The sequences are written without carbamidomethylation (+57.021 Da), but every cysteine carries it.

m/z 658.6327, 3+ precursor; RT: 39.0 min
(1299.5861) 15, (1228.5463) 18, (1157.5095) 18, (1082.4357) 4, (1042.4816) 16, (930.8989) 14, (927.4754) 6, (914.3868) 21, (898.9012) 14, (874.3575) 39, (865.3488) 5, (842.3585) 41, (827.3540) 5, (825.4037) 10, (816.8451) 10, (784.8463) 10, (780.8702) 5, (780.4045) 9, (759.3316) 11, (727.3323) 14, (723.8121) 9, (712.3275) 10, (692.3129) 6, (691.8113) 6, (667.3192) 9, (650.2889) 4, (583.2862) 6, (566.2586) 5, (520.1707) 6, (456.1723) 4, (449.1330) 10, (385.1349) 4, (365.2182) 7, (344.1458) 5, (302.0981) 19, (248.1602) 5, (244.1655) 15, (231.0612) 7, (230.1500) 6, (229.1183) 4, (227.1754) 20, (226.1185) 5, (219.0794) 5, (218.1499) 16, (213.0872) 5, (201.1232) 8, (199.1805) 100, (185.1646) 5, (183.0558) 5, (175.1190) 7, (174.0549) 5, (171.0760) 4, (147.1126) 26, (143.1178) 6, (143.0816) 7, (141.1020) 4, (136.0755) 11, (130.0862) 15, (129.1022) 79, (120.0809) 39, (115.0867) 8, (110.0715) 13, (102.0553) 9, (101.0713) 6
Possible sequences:
- LLDDAM[Oxidation]AADKSDEW[Dioxidation]FAK, 90%
PTMs: oxidation on M6 and dioxidation on W14 | Chemical formula: C85H128N20O32S | Theoretical neutral mass: 1972.8724 Da | Intensity explained: 81% | Cleavages seen: 16 of 16 | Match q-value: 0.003 | Taxon: Homo sapiens | Observed mass: 1972.876 Da
Fragment assignments: 147.1126 -> y1; 218.1499 -> y2; 365.2182 -> y3; 583.2862 -> y4; 712.3275 -> y5; 827.3540 -> y6; 914.3868 -> y7; 1042.4816 -> y8; 1157.5095 -> y9; 1228.5463 -> y10; 1299.5861 -> y11; 650.2889 -> y11++; 723.8121 -> y12++; 759.3316 -> y13++; 816.8451 -> y14++; 874.3575 -> y15++; 930.8989 -> y16++; 227.1754 -> b2; 129.1022 -> y1-H2O; 130.0862 -> y1-NH3; 201.1232 -> y2-NH3; 566.2586 -> y4-NH3; 691.8113 -> y12-CH4SO++; 727.3323 -> y13-CH4SO++; 784.8463 -> y14-CH4SO++; 842.3585 -> y15-CH4SO++; 865.3488 -> y15-H2O++; 898.9012 -> y16-CH4SO++; 199.1805 -> a2; 115.0867 -> AA-CO internal; 143.0816 -> AA internal; 219.0794 -> AM[Oxidation] internal; 229.1183 -> LD internal; 231.0612 -> DD internal; 302.0981 -> DDA internal; 344.1458 -> LDD internal; 449.1330 -> DDAM[Oxidation] internal; 102.0553 -> Imm-E; 120.0809 -> Imm-F; 692.3129 -> y12-CH4SO++ isotope

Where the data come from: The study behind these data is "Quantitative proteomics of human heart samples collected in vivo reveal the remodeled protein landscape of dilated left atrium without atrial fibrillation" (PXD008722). Material from Homo sapiens was analysed. Recorded for this sample: material: right atrium biopsy; clinical group: mitral valve regurgitation; fraction: 10. Enzyme used for proteolysis: trypsin. Spectra were recorded on Q Exactive using HCD fragmentation.